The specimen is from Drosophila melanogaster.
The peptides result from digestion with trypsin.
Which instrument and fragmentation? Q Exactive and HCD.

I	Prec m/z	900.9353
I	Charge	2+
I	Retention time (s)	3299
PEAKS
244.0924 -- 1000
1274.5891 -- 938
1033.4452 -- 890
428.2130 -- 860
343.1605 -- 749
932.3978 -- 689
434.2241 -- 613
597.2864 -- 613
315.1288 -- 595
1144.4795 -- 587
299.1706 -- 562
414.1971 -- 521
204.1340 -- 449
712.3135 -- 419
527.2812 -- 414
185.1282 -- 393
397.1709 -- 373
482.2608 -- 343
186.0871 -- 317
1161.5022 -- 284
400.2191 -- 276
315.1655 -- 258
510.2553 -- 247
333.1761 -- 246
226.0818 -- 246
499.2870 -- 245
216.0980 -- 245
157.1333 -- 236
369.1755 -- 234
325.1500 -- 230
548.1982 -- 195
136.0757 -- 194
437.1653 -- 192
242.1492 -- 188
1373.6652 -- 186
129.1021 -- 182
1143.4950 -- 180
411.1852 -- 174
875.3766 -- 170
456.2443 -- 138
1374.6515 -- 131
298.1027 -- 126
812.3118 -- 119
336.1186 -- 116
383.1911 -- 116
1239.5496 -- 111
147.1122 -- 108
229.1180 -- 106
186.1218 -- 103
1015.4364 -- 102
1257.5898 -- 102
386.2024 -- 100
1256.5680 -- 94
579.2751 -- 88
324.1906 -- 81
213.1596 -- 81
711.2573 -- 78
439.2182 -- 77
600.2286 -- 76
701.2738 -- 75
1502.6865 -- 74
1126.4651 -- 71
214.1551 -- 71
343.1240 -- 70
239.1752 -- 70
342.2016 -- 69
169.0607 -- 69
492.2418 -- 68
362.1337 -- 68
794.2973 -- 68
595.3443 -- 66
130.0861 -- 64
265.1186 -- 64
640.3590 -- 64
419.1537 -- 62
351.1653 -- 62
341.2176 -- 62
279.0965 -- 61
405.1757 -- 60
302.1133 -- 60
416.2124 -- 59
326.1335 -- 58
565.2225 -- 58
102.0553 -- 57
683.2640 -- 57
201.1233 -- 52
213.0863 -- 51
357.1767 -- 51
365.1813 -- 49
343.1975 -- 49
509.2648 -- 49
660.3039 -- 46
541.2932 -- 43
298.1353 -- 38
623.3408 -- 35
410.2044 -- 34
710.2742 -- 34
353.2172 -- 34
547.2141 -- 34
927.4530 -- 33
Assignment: IANEVLQTGYDYTEGK
Match confidence: firm, 99%
Not ruled out: n/a
Molecular formula: C79H121N19O29
Monoisotopic mass: 1799.8578 Da
Precursor mass error: -1.0 ppm
Bonds covered: 14 of 15
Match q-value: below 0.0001
Taxon: Drosophila melanogaster
Measured neutral mass: 1799.856 Da
Peak assignments: 102.0553 (E immonium) | 129.1021 (y(1)-18) | 130.0861 (y(1)-17) | 136.0757 (Y immonium) | 147.1122 (y(1)) | 157.1333 (a(2)) | 185.1282 (b(2)) | 186.0871 (internal AN) | 186.1218 (y(2)-18) | 201.1233 (internal EV-28) | 204.1340 (y(2)) | 213.1596 (internal VL) | 214.1551 (internal LQ-28) | 216.0980 (internal NE-28) | 226.0818 (internal NE-18) | 229.1180 (internal EV) | 242.1492 (internal LQ) | 244.0924 (internal NE) | 265.1186 (internal YT) | 279.0965 (internal YD) | 299.1706 (b(3)) | 315.1288 (internal ANE) | 315.1655 (y(3)-18) | 324.1906 (internal EVL-18) | 325.1500 (internal NEV-18) | 333.1761 (y(3)) | 336.1186 (internal GYD) | 341.2176 (internal VLQ) | 342.2016 (internal EVL) | 343.1605 (internal NEV) | 343.1975 (internal LQT) | 400.2191 (a(4)) | 410.2044 (b(4)-18) | 411.1852 (b(4)-17) | 414.1971 (internal ANEV) | 416.2124 (y(4)-18) | 428.2130 (b(4)) | 434.2241 (y(4)) | 437.1653 (internal TGYD) | 456.2443 (internal NEVL) | 499.2870 (a(5)) | 510.2553 (b(5)-17) | 527.2812 (b(5)) | 579.2751 (y(5)-18) | 597.2864 (y(5)) | 623.3408 (b(6)-17) | 640.3590 (b(6)) | 712.3135 (y(6)) | 875.3766 (y(7)) | 932.3978 (y(8)) | 1015.4364 (y(9)-18) | 1033.4452 (y(9)) | 1143.4950 (y(10)-18) | 1144.4795 (y(10)-17) | 1161.5022 (y(10)) | 1256.5680 (y(11)-18) | 1274.5891 (y(11)) | 1373.6652 (y(12)) | 1502.6865 (y(13))